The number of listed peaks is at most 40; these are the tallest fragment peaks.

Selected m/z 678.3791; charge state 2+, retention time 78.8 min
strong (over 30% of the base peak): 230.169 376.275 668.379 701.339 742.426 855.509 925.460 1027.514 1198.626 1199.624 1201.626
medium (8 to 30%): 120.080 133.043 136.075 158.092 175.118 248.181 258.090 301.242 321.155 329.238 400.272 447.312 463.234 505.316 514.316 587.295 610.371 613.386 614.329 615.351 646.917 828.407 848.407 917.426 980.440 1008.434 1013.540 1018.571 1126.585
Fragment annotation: y1 +R 175.118 | y4 +LYY 614.329 | y8 1027.514 | b1 +[TMT6plex]-V 329.238 | b2 +A 400.272 | b3 +N 514.316 | b4 +V 613.386 | b5 +E 742.426 | b6 +L 855.509 | b7 +Y 1018.571 | y1-NH3 158.092 | y2-NH3 321.155 | a1 301.242 | imm(Y) 136.075 | cleaved tag 230.169
Best candidate: [TMT6plex]-VANVELYYR (firm)
Modifications: a TMT 6/10/11-plex tag on the N-terminus; Formula: C60[13C]4H99N14[15N]O17; Mass error: -0.8 ppm; Backbone bonds with an ion: 8 of 8; Neutral mass: 1354.744 Da; Stretches of unproven order: none

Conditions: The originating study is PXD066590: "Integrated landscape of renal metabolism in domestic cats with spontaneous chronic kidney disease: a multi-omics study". Sample source (organism): Felis catus. Tissue bead-beaten in RIPA, spiked with beta-lactoglobulin, reduced, alkylated, acetone precipitated, trypsin/Lys-C digested, TMT 6-plex labelled, pooled, RP and SCX cleaned; nanoLC-MS/MS on Orbitrap Fusion Lumos, three injections per TMT set. Sample details: material: kidney medulla. Protease for the digest: trypsin. The experiment used Orbitrap Fusion Lumos as its mass spectrometer.